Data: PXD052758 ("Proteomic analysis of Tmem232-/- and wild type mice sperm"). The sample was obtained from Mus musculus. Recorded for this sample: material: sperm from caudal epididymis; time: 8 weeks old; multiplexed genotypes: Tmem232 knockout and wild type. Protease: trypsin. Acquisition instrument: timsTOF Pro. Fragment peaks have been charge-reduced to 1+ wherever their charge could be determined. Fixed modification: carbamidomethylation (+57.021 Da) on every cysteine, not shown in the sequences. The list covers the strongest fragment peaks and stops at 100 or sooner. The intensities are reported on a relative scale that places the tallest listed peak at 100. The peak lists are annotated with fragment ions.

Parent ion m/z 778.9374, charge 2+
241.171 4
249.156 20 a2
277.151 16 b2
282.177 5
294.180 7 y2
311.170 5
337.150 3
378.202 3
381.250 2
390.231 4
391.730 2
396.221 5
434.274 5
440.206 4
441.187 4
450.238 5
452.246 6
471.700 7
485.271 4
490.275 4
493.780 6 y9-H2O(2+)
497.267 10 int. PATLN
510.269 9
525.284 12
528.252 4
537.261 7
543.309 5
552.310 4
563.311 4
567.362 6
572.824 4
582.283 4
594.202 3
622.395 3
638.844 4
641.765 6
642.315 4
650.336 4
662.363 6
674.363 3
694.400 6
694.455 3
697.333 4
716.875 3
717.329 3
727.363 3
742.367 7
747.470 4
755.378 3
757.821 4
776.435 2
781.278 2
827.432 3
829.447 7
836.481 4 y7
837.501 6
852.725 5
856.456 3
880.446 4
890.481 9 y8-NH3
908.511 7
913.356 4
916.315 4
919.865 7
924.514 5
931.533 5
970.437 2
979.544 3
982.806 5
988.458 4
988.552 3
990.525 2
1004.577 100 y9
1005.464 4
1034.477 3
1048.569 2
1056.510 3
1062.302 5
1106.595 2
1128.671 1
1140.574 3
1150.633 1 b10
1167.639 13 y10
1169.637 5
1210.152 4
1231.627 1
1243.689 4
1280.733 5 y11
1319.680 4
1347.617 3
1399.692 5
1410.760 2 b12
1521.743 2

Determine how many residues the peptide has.
Its length is 13 residues.

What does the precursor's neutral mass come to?
Computed: 1555.860 Da. Method: (m/z − 1.00728) × 2.

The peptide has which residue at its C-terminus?
Lysine [K].

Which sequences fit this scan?
YLLYPATLNTLFK 99%

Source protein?
24-hydroxycholesterol 7-alpha-hydroxylase (Cyp39a1, Q9JKJ9), residues 167 to 179.

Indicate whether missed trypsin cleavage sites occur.
It has none.